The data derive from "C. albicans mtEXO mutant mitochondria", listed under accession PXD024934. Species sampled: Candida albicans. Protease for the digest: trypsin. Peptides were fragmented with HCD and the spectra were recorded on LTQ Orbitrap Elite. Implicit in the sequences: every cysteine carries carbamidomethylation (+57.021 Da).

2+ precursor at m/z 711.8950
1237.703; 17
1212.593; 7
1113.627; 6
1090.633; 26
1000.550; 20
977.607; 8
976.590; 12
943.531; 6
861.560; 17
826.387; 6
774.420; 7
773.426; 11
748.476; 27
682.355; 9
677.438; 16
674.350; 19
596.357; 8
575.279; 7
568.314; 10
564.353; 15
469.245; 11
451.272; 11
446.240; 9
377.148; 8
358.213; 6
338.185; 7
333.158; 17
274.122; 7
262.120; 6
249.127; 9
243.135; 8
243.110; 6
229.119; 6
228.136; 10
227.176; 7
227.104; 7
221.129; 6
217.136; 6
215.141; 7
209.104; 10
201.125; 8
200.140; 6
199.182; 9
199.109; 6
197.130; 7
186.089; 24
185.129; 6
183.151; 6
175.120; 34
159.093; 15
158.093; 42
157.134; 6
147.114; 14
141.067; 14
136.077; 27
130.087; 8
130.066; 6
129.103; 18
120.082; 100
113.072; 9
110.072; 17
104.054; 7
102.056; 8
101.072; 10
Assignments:
175.120  y1
338.185  y2
451.272  y3
564.353  y4
677.438  y5
748.476  y6
861.560  y7
976.590  y8
1090.633  y9
1237.703  y10
186.089  b2
333.158  b3
158.093  a2
157.134  internal-LA-28
185.129  internal-LA
199.182  internal-II-28
201.125  internal-DL-28
227.176  internal-II
229.119  internal-DL
262.120  internal-FN
377.148  internal-FND
120.082  imm(F)
136.077  imm(Y)
Best match: NAFNDLAIILYR, very high, 99%
Modifications: none
Molecular formula: C66H103N17O18
Calculated mass: 1421.7667 Da
Matched intensity: 54%
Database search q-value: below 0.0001
Order not fixed by the main ion series: N1-A2